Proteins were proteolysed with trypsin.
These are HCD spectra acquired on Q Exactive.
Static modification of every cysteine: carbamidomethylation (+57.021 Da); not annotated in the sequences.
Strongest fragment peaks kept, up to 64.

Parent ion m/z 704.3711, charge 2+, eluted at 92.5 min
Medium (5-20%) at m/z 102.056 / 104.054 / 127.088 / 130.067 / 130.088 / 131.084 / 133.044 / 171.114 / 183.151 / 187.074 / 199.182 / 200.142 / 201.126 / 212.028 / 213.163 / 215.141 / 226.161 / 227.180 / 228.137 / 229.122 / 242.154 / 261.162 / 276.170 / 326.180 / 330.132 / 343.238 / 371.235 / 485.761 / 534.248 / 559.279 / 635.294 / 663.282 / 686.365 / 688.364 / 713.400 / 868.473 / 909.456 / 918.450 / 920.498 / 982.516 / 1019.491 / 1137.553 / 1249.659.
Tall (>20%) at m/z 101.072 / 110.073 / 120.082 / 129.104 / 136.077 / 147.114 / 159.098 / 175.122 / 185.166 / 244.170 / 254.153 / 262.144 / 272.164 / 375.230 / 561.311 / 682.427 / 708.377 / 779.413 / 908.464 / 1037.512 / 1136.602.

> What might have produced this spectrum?
GTLVEEAFWIDK
Certainty: near certain, 99%

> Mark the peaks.
Imm-E at 102.056; Imm-F at 120.082; y1-H2O at 129.104; y1-NH3 at 130.088; a2 at 131.084; y1 at 147.114; int LV-CO at 185.166; int VE-CO at 201.126; int LV at 213.163; int TL at 215.141; int VE at 229.122; a3 at 244.170; b3-H2O at 254.153; y2 at 262.144; b3 at 272.164; int EEA at 330.132; a4 at 343.238; b4 at 371.235; y3 at 375.230; y4 at 561.311; y5 at 708.377; y6 at 779.413; y7 at 908.464; y8-H2O at 1019.491; y8 at 1037.512; y10 at 1249.659

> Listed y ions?
y1, y2, y3, y4, y5, y6, y7, y8 and y10.

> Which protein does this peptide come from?
Apoptotic chromatin condensation inducer in the nucleus (ACIN1, Q9UKV3), residues 1036 to 1047.